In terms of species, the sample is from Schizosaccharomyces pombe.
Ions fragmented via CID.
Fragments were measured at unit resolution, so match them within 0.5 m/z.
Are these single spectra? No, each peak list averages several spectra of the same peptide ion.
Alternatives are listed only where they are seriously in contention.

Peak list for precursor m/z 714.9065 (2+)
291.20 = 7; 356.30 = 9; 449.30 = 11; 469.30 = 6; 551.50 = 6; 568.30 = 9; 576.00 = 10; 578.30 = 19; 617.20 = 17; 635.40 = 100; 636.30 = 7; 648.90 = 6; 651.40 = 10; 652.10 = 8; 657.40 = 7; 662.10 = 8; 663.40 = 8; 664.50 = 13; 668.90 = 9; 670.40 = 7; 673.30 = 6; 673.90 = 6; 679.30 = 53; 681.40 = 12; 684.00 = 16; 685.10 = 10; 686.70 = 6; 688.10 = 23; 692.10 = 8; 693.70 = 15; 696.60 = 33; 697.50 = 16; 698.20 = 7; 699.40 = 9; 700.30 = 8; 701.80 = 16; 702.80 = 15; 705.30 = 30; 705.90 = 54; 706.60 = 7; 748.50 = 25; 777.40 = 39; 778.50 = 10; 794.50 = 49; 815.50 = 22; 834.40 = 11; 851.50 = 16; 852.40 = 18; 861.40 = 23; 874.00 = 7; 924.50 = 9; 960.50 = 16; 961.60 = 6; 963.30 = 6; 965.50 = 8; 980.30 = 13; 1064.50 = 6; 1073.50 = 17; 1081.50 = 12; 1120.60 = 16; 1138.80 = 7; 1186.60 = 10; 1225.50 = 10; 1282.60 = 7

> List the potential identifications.
NQILVLLGETGSGK, 99%

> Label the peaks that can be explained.
291.20 = y3+; 356.30 = b3+; 449.30 = y5+; 469.30 = b4+; 551.50 = b5-NH3+; 568.30 = b5+; 578.30 = y6+; 617.20 = y7-H2O+; 635.40 = y7+; 636.30 = y7+ isotope; 648.90 = y13-H2O++; 663.40 = b6-H2O+; 664.50 = b6-NH3+; 681.40 = b6+; 705.90 = precursor-H2O++; 748.50 = y8+; 777.40 = b7-NH3+; 778.50 = b7-NH3+ isotope; 794.50 = b7+; 834.40 = b8-NH3+; 851.50 = b8+; 861.40 = y9+; 960.50 = y10+; 961.60 = y10+ isotope; 1064.50 = b10-NH3+; 1073.50 = y11+; 1081.50 = b10+; 1120.60 = b11-H2O+; 1138.80 = b11+; 1186.60 = y12+; 1225.50 = b12+; 1282.60 = b13+

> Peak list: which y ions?
y3, y5, y6, y7, y8, y9, y10, y11 and y12.

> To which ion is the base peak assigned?
The signal at m/z 635.40 is annotated y7+: the last 7 residues (GETGSGK), charge 1+.

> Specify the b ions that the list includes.
b3, b4, b5, b6, b7, b8, b10, b11, b12 and b13.

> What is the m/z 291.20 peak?
Peak m/z 291.20 -> y3+: the last 3 residues (SGK), charge 1+.